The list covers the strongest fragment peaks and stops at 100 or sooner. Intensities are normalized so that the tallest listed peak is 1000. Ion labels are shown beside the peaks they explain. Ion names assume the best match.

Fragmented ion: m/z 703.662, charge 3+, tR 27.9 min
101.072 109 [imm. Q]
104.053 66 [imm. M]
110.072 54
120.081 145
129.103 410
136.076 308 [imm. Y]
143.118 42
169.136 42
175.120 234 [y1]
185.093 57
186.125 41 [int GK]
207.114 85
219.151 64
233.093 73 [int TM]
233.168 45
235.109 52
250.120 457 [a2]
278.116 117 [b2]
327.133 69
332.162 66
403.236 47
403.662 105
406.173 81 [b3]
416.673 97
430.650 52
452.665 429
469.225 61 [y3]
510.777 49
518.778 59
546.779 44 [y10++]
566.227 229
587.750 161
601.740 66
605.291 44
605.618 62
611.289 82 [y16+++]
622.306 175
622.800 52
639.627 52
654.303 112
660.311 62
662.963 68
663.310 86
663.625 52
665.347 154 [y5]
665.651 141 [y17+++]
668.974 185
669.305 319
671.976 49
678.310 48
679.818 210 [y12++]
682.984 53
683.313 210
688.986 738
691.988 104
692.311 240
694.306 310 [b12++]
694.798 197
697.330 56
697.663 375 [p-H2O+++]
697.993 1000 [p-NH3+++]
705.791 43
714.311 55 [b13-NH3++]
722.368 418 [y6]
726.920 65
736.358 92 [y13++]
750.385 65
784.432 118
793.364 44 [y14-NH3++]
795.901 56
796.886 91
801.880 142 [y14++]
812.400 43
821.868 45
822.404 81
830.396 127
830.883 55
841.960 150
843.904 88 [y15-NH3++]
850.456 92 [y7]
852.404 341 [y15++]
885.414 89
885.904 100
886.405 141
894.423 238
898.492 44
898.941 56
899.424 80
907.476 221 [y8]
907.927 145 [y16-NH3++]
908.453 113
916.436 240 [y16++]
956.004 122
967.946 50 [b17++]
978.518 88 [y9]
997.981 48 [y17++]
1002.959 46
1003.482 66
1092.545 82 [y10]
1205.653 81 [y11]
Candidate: NYQTMLDLNAGKGPVYMR plus a potassium ion in place of a proton (+37.956 Da), site not determined (confidence 90%)
Species: Acididesulfobacillus acetoxydans; Observed mass: 2107.964 Da

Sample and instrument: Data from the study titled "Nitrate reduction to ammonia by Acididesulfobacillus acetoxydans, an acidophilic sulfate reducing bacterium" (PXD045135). The sample was obtained from Acididesulfobacillus acetoxydans. Recorded for this sample: strain: DSM 29876; material: cells; medium: anoxic basal medium with glycerol and yeast extract; time: mid-exponential phase; treatment: sulfate as electron acceptor (20 mM sulfate). Peptides were generated by digestion with trypsin. Instrument = Orbitrap Exploris 480; fragmentation = HCD.